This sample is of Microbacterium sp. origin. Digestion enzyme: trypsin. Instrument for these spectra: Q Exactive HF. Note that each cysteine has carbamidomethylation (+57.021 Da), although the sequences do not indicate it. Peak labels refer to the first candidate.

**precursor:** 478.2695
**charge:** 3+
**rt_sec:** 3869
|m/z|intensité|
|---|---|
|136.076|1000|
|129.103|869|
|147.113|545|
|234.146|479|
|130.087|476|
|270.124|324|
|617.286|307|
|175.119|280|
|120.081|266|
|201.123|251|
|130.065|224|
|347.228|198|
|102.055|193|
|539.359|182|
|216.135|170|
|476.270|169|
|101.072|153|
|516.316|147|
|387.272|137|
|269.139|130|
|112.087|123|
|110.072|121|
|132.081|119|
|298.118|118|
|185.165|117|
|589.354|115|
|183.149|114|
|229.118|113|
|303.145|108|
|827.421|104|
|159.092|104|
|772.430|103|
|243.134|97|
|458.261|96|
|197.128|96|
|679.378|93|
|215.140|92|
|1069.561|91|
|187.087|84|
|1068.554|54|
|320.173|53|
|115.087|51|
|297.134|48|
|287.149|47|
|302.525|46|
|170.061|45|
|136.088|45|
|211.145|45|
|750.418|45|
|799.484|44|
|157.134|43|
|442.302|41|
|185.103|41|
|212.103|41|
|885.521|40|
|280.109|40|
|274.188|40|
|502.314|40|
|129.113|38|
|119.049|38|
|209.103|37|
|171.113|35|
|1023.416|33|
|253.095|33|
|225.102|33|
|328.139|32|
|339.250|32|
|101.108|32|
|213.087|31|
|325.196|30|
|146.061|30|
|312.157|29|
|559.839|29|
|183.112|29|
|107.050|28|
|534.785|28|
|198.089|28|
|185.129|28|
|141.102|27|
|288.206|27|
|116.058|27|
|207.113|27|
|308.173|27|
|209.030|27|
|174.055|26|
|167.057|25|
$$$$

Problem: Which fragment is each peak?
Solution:
147.113: y1 +K
234.146: y2 +S
347.228: y3 +L
476.270: y4 +E
589.354: y5 +I
799.484: y7 +PL
559.839: y9^2 +YR
129.103: y1-H2O
130.087: y1-NH3
216.135: y2-H2O
458.261: y4-H2O
297.134: b2-H2O
298.118: b2-NH3
617.286: b4-NH3
827.421: b6-NH3
1068.554: b8-H2O
1069.561: b8-NH3
534.785: b8-H2O^2
101.072: a1
287.149: a2
183.112: internal LS-H2O
183.149: internal PL-CO
201.123: internal LS
211.145: internal PL
215.140: internal IE-CO
243.134: internal IE
320.173: internal YR
101.108: K immonium
102.055: E immonium
112.087: R-NH3 immonium
129.113: R immonium
136.076: Y immonium
159.092: W immonium

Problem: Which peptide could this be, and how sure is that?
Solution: QWYRPLIELSK
Match confidence: 99%
Competing matches: none

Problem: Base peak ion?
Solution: The peak at m/z 136.076 comes from Y immonium, that is, the immonium ion of tyrosine.